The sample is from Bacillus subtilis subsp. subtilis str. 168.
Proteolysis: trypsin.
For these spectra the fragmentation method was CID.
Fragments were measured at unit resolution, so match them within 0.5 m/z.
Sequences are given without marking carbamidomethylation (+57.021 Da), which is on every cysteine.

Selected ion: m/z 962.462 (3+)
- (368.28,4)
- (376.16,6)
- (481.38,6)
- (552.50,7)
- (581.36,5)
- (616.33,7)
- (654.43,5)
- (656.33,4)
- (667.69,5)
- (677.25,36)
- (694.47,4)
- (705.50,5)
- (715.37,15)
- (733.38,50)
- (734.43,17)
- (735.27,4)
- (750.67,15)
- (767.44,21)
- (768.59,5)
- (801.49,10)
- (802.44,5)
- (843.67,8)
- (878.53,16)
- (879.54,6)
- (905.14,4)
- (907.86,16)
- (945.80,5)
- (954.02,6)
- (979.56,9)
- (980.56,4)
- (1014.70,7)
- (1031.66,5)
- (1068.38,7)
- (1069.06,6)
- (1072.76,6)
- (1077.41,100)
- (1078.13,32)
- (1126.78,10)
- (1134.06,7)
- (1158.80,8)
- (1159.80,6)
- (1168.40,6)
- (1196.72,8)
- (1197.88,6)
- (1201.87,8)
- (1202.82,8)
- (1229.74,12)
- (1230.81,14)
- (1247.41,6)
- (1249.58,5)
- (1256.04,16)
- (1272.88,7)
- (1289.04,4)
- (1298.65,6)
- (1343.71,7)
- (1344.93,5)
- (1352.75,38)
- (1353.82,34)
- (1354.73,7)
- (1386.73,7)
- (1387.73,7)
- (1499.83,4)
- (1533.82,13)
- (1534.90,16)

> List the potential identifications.
FVEPFLPELEANFPEFTYYYVDR (0.99)

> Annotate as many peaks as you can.
- b3, 376.16
- y4, 552.50
- y10++, 677.25
- y5, 715.37
- b6, 733.38
- b6 isotope, 734.43
- y11++, 750.67
- b13++, 767.44
- y6, 878.53
- y6 isotope, 879.54
- y14++, 907.86
- b16++, 954.02
- y7, 979.56
- y7 isotope, 980.56
- b9, 1072.76
- y17++ or b18-H2O++, 1077.41
- y8, 1126.78
- b19-H2O++, 1158.80
- b10, 1201.87
- b10 isotope, 1202.82
- y20++, 1256.04
- b11, 1272.88
- b21++, 1298.65
- y10, 1352.75
- y10 isotope, 1353.82
- b12, 1386.73
- b12 isotope, 1387.73
- y11, 1499.83
- b13, 1533.82
- b13 isotope, 1534.90